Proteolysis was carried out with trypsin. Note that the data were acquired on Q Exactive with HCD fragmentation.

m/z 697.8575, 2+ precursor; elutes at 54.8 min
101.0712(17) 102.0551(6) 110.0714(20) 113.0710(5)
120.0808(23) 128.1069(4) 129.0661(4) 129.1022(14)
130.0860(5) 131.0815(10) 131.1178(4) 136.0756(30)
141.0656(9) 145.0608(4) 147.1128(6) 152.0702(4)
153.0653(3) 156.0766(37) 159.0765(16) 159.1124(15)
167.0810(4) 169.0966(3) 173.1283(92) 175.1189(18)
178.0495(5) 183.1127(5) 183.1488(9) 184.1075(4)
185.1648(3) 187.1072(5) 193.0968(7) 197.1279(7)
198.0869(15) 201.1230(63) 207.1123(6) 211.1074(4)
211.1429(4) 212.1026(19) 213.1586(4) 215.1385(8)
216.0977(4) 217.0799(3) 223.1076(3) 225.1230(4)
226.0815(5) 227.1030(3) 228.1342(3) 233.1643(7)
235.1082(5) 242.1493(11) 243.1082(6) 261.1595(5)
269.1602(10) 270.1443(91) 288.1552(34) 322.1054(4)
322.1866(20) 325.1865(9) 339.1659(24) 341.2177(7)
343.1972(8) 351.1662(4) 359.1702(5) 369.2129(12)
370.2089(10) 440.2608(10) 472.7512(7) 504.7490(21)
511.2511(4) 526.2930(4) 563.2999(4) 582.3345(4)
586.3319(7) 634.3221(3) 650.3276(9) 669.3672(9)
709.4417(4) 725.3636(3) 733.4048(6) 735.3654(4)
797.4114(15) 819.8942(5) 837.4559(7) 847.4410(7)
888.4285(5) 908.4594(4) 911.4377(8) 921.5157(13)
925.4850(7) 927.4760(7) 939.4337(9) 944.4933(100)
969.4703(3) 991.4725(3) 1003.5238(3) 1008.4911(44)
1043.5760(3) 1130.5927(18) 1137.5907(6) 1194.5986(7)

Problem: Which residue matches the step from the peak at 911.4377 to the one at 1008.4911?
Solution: Gap 97.0534: proline (P), residue mass 97.0528.

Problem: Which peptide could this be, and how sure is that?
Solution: TVSVPNFSQIM(+15.99)R, confident, 99%

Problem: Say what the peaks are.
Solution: 944.49 [y(8)-CH4SO], 173.13 [a(2)], 270.14 [b(3)-H2O], 201.12 [b(2)], 1008.49 [y(8)], 288.16 [b(3)], 120.08 [immonium F], 504.75 [y(8)^2], 1130.59 [y(10)-CH4SO], 175.12 [y(1)], 101.07 [immonium Q], 369.21 [b(4)-H2O], 650.33 [y(5)], 911.44 [y(7)], 472.75 [y(8)-CH4SO^2], 847.44 [y(7)-CH4SO], 586.33 [y(5)-CH4SO], 1194.60 [y(10)], 359.17 [PNF internal], 183.11 [b(2)-H2O], 563.30 [y(4)], 991.47 [y(8)-NH3]